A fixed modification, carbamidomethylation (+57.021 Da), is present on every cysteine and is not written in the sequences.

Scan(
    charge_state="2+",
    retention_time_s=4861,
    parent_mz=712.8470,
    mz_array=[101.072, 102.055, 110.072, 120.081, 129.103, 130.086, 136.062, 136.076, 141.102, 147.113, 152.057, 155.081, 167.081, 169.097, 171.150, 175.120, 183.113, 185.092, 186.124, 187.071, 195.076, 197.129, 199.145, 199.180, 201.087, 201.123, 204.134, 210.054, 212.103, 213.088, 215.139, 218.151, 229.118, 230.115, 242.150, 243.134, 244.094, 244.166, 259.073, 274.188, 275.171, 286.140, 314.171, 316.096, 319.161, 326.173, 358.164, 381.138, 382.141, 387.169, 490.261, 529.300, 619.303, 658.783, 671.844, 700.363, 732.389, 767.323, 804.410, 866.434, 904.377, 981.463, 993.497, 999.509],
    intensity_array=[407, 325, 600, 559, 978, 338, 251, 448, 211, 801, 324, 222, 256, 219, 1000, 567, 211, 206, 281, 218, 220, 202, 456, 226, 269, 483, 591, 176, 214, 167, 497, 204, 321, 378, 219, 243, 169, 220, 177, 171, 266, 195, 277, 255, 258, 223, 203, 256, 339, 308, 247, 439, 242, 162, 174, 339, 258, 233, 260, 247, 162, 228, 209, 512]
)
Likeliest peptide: QM[+15.9949]GVNFLESQAGK (confidence 99%)
Modifications: oxidation on M2
Molecular formula: C60H97N17O21S
Explained intensity: 30%
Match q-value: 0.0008
From protein: Calponin-like protein OV9M (clik-1, Q23050)
Location: 328-340
Precursor neutral mass: 1423.679 Da
Peptide ends: one end was not made by the enzyme
Order taken from the database: Q1-V4, N5-F6, S9-Q10
Annotated peaks: {"a1": 101.072, "immonium E": 102.055, "immonium F": 120.081, "y1-H2O": 129.103, "y1-NH3": 130.086, "y1": 147.113, "y2-H2O": 186.124, "y2": 204.134, "b2-CH4SO": 212.103, "b2-NH3": 259.073, "y3": 275.171, "b3-NH3": 316.096, "y5": 490.261, "y6": 619.303, "y7": 732.389, "y9": 993.497}

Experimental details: Species in the dataset: Caenorhabditis elegans and Homo sapiens. The digesting enzyme was trypsin. Instrument = Q Exactive HF; fragmentation = HCD.